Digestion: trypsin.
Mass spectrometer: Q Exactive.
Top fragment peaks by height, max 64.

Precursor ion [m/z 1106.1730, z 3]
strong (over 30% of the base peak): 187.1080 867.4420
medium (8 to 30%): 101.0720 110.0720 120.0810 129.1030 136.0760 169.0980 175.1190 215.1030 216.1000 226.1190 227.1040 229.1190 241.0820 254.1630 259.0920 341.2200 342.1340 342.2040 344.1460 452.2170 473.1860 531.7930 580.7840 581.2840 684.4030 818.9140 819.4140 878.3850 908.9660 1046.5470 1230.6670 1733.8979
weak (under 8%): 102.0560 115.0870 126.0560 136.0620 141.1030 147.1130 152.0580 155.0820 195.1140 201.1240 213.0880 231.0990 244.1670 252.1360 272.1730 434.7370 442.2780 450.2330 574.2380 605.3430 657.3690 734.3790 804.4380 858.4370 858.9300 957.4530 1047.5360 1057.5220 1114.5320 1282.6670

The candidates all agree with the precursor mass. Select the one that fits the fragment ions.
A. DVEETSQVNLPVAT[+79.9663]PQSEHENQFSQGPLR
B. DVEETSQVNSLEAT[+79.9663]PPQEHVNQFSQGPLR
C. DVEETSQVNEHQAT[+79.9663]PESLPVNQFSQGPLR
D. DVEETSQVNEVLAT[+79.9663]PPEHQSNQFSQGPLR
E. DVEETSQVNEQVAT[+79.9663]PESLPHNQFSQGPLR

Select B (DVEETSQVNSLEAT[+79.9663]PPQEHVNQFSQGPLR). Matched b and y ions stand at 9 for A, 13 for B, 9 for C, 9 for D and 9 for E.

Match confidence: 90%
Peak labels: 101.0720 = imm(Q), 102.0560 = imm(E), 110.0720 = imm(H), 120.0810 = imm(F), 155.0820 = int. GP, 175.1190 = y1, 187.1080 = a2, 195.1140 = int. PP, 201.1240 = int. SL, 213.0880 = int. ET-H2O, 215.1030 = b2, 216.1000 = int. SQ, 226.1190 = int. PQ, 229.1190 = int. VE, 231.0990 = int. ET, 241.0820 = int. EE-H2O, 259.0920 = int. EE, 344.1460 = b3, 442.2780 = y4, 452.2170 = int. PPQE, 473.1860 = b4, 574.2380 = b5, 657.3690 = y6, 804.4380 = y7, 818.9140 = y14++, 819.4140 = y14++ isotope, 858.4370 = y15-H2O++, 858.9300 = y15-NH3++, 867.4420 = y15++, 908.9660 = y16-H3PO4++, 1046.5470 = y9, 1114.5320 = y19++, 1282.6670 = y11